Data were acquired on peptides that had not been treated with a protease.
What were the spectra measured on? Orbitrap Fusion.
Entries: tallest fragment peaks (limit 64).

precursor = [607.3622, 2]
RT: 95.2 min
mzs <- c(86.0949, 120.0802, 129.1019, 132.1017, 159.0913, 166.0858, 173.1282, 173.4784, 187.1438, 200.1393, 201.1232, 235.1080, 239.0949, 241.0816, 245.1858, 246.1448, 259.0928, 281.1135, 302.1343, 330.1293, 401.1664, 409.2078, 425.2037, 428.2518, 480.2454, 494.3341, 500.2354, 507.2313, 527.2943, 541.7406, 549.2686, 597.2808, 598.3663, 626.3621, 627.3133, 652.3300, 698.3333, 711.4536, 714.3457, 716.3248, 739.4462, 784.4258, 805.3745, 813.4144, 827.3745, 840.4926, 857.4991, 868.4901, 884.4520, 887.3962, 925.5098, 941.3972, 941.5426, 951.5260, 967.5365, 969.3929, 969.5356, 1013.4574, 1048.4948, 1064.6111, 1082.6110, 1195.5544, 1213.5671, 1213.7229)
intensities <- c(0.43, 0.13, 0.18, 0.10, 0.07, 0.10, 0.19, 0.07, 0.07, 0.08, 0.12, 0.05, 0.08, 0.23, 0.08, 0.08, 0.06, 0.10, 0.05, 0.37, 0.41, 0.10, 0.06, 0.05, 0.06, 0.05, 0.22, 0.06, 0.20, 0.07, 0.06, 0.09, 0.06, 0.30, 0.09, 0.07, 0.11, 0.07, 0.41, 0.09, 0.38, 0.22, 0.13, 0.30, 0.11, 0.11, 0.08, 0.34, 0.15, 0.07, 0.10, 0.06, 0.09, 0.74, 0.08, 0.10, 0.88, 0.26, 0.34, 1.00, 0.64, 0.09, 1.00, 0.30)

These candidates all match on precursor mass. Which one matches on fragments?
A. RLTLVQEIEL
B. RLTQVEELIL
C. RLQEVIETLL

Chosen: C (RLQEVIETLL). Matched ions (b and y): 4 for A, 5 for B and 8 for C.

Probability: 0.99
Peak identities:
Imm-L/I	86.0949
y(1)	132.1017
y(2)	245.1858
b(4)	527.2943
a(5)	598.3663
b(5)	626.3621
a(6)	711.4536
b(6)	739.4462
a(7)	840.4926
b(7)	868.4901
a(8)	941.5426
b(8)-H2O	951.5260
b(8)	969.5356
b(9)-H2O	1064.6111
b(9)	1082.6110
precursor	1213.7229